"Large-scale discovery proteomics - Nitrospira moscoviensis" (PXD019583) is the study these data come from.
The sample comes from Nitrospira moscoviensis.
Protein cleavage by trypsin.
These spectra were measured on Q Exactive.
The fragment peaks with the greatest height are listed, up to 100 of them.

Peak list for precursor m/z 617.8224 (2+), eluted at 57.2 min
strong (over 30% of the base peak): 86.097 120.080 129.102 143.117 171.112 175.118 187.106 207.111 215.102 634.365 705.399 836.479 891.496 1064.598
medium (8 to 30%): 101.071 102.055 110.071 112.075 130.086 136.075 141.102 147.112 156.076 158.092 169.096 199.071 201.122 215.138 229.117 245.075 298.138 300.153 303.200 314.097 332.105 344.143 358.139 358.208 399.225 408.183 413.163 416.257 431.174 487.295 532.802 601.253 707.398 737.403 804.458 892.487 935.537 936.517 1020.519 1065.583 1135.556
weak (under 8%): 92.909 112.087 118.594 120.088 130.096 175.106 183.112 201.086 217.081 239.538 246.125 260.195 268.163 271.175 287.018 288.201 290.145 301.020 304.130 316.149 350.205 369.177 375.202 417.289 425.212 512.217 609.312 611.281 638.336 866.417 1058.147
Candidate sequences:
1. VDESVAFAQLR [99%]
Calculated mass: 1233.6354 Da; Mass error: -4.1 ppm; Share of listed intensity explained: 42%; Taxon: Nitrospira moscoviensis; Observed mass: 1233.630 Da
Ions assigned:
86.097: imm(L/I)
101.071: imm(Q)
102.055: imm(E)
112.087: imm(R-NH3)
120.080: imm(F)
158.092: y1-NH3
175.118: y1
187.106: a2
215.102: b2
271.175: y2-NH3
288.201: y2
314.097: int(DES-H2O)
316.149: a3
332.105: int(DES)
344.143: b3
399.225: y3-NH3
413.163: b4-H2O
416.257: y3
431.174: b4
487.295: y4
609.312: precursor-NH3²⁺
634.365: y5
705.399: y6
804.458: y7
891.496: y8
1135.556: y10